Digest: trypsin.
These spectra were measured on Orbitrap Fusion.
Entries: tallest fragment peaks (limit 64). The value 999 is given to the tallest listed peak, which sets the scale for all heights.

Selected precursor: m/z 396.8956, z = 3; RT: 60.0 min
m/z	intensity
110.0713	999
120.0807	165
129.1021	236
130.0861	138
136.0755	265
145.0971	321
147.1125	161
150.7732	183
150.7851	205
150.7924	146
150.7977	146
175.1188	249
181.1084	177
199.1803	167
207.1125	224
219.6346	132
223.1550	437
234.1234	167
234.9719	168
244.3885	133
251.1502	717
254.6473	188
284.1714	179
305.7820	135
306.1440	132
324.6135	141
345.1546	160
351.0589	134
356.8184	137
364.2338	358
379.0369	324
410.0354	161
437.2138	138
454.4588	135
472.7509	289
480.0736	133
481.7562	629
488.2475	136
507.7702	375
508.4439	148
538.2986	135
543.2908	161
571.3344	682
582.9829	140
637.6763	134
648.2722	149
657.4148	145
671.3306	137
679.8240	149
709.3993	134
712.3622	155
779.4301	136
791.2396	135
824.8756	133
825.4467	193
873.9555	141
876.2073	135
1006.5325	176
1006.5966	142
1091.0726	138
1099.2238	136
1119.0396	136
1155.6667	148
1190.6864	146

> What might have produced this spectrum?
LLHLADELHK
Certainty: 99%

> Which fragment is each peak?
imm. H 110.0713; y8^2 481.7562; b3 364.2338; y8-18^2 472.7509; y1-18 129.1021; y7 825.4467; y4-18^2 254.6473; y2 284.1714; a2 199.1803; y1 147.1125; y6 712.3622; int. HLAD 437.2138; y1-17 130.0861; y9^2 538.2986